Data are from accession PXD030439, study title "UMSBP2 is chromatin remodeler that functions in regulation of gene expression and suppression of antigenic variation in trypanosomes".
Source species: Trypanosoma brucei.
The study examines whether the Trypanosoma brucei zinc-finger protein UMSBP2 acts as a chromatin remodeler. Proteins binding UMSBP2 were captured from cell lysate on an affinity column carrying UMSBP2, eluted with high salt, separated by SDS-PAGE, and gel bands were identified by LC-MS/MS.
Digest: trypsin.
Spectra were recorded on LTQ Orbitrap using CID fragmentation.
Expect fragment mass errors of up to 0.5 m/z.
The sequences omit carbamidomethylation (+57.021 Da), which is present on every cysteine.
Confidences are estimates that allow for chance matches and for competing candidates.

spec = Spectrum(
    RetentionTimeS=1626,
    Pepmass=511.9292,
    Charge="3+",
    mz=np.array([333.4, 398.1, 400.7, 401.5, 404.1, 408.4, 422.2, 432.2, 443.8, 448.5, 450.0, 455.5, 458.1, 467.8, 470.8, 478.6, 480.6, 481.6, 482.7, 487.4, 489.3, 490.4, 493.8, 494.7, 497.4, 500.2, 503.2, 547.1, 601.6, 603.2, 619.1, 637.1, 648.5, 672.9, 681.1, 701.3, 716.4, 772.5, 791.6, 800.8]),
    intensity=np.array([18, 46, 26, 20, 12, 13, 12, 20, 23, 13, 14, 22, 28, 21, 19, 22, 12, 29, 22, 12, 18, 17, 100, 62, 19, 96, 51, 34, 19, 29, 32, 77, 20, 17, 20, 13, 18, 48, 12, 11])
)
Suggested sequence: SGACQVLVATDVASR (0.90)
Chemical formula: C62H108N20O23S
Calculated monoisotopic mass: 1532.7617 Da
Error: +2.7 ppm
Share of listed intensity explained: 21%
Protein match: Probable eukaryotic initiation factor 4A (Tb10.61.2130, Q388E8)
Protein positions: 460-474
Protein's organism: Trypanosoma brucei
Residues the ladder does not order: S1-V6, S14-R15
Annotation: {"637.1": "b13^2+", "547.1": "y5", "603.2": "b6", "443.8": "b9^2+", "432.2": "y4", "601.6": "b12^2+", "716.4": "b7", "408.4": "b8^2+"}